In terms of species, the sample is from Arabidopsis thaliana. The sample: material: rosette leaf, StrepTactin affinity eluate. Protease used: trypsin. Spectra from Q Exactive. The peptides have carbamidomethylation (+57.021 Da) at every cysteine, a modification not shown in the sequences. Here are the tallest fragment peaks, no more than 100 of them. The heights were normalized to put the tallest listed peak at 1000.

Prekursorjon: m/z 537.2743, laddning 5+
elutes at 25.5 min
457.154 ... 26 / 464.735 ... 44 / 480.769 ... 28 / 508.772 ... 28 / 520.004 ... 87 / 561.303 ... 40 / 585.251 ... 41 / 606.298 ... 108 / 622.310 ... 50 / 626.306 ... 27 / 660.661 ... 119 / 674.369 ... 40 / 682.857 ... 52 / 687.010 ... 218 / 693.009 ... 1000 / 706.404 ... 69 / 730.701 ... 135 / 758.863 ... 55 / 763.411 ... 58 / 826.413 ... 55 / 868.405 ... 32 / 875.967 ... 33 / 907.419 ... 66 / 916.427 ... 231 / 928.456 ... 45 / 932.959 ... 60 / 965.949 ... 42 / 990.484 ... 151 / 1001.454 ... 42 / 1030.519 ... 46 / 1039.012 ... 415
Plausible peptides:
1. LFMTLPDDEKKLWHTHEWEVK: 0.90
PTMs: none | Theoretical neutral mass: 2681.3312 Da | Intensity explained: 63% | Residues whose order the peaks leave open: L1-T4, D8-L12, W13-H14, T15-E17, W18-K21
Explained peaks: internal PDDE = 457.154, y7^2 = 464.735, y4 = 561.303, internal PDDEK = 585.251, y14^3 = 622.310, y9^2 = 626.306, y15^3 = 660.661, y16^3 = 693.009, y17^3 = 730.701, y7 = 928.456, y14^2 = 932.959, y15^2 = 990.484, y16^2 = 1039.012